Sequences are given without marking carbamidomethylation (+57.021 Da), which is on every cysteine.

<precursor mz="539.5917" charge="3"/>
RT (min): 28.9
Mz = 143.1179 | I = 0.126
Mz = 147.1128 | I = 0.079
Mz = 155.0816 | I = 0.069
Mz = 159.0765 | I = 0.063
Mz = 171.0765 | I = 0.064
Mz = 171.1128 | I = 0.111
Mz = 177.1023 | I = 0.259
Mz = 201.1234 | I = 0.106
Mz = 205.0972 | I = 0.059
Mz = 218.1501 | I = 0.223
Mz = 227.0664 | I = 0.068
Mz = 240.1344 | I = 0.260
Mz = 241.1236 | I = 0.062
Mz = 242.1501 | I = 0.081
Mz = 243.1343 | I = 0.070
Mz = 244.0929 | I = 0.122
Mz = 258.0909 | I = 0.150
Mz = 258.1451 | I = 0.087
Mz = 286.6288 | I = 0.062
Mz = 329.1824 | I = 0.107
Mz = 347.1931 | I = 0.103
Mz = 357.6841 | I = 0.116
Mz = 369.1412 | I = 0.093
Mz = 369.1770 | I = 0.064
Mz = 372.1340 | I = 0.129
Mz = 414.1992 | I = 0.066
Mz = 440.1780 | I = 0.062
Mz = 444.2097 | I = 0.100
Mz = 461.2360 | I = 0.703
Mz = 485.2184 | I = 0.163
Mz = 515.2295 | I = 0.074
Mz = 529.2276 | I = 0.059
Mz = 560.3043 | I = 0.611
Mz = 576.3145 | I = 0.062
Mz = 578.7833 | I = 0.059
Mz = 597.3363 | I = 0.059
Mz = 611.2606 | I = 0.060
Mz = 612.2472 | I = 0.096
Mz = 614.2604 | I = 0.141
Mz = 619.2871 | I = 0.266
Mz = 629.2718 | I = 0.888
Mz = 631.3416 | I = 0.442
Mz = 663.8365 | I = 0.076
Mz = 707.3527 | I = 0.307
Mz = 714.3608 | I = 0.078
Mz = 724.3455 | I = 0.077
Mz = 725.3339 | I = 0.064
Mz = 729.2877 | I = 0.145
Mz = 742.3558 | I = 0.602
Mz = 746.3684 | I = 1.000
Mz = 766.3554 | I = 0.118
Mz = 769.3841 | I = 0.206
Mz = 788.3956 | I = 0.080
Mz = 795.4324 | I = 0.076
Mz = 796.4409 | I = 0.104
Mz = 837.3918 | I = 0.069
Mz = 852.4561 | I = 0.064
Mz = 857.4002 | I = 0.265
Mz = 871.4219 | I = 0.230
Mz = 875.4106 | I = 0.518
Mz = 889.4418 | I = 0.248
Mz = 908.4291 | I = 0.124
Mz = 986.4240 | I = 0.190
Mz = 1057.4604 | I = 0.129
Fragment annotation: 147.11 [y1 +K] | 218.15 [y2 +A] | 347.19 [y3 +E] | 461.24 [y4 +N] | 560.30 [y5 +V] | 631.34 [y6 +A] | 746.37 [y7 +D] | 875.41 [y8 +E] | 258.15 [b2 +KE] | 515.23 [b4 +PC] | 286.63 [b5(2+) +G] | 629.27 [b6 +G] | 742.36 [b7 +L] | 986.42 [b9 +ED] | 1057.46 [b10 +A] | 201.12 [y2-NH3] | 329.18 [y3-H2O] | 444.21 [y4-NH3] | 857.40 [y8-H2O] | 240.13 [b2-H2O] | 611.26 [b6-H2O] | 612.25 [b6-NH3] | 724.35 [b7-H2O] | 725.33 [b7-NH3] | 714.36 [a7] | 143.12 [int. GL-CO] | 171.11 [int. GL] | 243.13 [int. LE] | 244.09 [int. NE] | 258.09 [int. PC] | 372.13 [int. PCGG] | 414.20 [int. AVNE] | 485.22 [int. PCGGL] | 614.26 [int. PCGGLE]
Best hit: KEPCGGLEDAVNEAK
Confidence: 0.99
Modifications: only the fixed ones
Chemical formula: C66H109N19O26S
Calculated mass: 1615.7512 Da
Mass error: +1.3 ppm
Intensity explained: 70%
Taxon: Homo sapiens
Stretches of unproven order: K1-E2, P3-C4

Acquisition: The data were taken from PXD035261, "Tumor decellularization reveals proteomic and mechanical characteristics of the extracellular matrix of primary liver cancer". The biological source of the sample is Homo sapiens. The digestion used trypsin. Run on Orbitrap Fusion Lumos, fragmented with HCD.